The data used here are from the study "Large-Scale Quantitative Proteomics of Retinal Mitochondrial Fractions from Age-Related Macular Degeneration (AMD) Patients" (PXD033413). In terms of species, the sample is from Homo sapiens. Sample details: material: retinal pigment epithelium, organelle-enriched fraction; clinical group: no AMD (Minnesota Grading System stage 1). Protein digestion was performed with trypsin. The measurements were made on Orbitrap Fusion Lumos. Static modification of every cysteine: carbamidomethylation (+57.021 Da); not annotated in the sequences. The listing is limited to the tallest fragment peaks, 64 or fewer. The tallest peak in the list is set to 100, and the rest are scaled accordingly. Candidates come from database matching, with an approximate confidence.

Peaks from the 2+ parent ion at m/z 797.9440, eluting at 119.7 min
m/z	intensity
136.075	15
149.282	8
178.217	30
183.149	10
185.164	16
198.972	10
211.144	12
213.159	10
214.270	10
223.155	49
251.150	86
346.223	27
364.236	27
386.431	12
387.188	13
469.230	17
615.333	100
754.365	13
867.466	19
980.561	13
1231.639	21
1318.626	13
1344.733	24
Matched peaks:
* 615.33 = y5
* 1231.64 = y10
* 1344.73 = y11
* 251.15 = b2
* 364.24 = b3
* 867.47 = b7
* 980.56 = b8
* 387.19 = y3-H2O
* 346.22 = b3-H2O
* 223.16 = a2
* 183.15 = IP-CO internal
* 211.14 = IP internal
* 469.23 = PLEE internal
First choice: HLIIENFIPLEEK, good, 90%
Modifications: none | Mass error: -2.0 ppm | From protein: Kinesin-like protein KIF3B (KIF3B, O15066) | Protein positions: 584-596 | Taxon: Homo sapiens | Measured neutral mass: 1593.873 Da | Residues whose order the peaks leave open: H1-L2, I4-F7, P9-K13